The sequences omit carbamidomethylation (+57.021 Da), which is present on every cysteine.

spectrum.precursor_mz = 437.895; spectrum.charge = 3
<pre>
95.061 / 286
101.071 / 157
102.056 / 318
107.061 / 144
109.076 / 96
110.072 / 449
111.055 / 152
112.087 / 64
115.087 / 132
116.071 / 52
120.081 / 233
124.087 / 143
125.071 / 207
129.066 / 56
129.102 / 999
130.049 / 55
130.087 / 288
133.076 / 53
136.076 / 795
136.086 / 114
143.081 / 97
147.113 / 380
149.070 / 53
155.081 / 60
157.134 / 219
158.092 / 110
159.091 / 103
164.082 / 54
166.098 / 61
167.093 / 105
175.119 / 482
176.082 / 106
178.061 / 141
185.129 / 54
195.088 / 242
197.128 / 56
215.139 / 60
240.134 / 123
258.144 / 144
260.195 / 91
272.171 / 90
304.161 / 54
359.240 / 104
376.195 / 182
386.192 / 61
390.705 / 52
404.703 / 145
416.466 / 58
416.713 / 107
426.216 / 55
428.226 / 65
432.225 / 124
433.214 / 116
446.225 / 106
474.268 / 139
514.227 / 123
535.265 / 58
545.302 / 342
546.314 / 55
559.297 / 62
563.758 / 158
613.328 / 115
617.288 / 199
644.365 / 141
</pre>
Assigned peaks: 175.119 y1 +R; 359.240 y3 +AI; 474.268 y4 +D; 545.302 y5 +A; 644.365 y6 +V; 559.297 y10++; 195.088 b2 +GH; 158.092 y1-NH3; 167.093 a2; 102.056 E immonium; 110.072 H immonium; 112.087 R-NH3 immonium
Best candidate: GHSEKEVADAIR
Conf.: 0.99
Modified residues: none; Formula: C54H90N18O20; Theoretical neutral mass: 1310.6579 Da; From protein: 45 kDa calcium-binding protein (SDF4, Q9BRK5); Protein positions: 171-182; Order not shown by the fragments: G1-H2, S3-E6, A10-I11

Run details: The study's record names Homo sapiens and Mus musculus. Recorded for this sample: strain: hiPSC-derived induced neurons; material: induced neurons; time: 3 weeks; extract: postsynaptic density fraction. The sample was digested using trypsin. For these measurements the instrument was Q Exactive and fragmentation was done by HCD.